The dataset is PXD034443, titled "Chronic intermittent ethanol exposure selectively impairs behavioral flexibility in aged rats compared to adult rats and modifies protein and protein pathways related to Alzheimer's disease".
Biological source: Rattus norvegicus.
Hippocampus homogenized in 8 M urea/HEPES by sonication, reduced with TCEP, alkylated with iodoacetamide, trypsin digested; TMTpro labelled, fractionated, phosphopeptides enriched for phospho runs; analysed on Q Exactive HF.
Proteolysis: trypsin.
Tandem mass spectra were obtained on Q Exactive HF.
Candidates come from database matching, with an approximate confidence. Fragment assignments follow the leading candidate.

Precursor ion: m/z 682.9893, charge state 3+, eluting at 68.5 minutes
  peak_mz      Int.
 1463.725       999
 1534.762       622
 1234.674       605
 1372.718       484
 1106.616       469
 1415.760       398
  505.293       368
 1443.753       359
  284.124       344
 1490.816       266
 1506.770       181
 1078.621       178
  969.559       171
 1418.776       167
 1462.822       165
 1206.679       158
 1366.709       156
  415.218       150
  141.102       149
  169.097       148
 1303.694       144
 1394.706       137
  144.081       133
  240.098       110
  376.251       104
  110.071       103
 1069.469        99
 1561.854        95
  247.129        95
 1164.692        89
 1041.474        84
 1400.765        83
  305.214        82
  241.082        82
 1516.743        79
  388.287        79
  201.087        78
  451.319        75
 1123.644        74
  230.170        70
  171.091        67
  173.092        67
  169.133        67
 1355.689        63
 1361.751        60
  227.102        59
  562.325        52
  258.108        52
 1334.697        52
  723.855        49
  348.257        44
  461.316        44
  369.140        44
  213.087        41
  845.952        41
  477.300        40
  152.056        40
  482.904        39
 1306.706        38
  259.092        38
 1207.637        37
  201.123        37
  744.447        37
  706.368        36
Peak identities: 247.129 [y2 +DL] | 415.218 [y4 +PA] | 461.316 [b1 +(tmtpro)-R] | 744.447 [b3 +PW] | 969.559 [b5 +PQ] | 1106.616 [b6 +H] | 1234.674 [b7 +Q] | 1394.706 [b8 +C(cam)] | 1463.725 [b9-H3PO4] | 1534.762 [b10-H3PO4] | 1078.621 [a6] | 1206.679 [a7] | 1366.709 [a8] | 284.124 [internal-PAD] | 110.071 [immonium H] | 305.214 [whole tag]
Best match: (tmtpro)-RPWPQHQC(cam)S(ph)APADL
Chance of being right: 99%
Monoisotopic mass: 2045.9467 Da | Precursor error: -0.3 ppm | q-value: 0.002 | Observed mass: 2045.946 Da | Peptide ends: one end was not made by the enzyme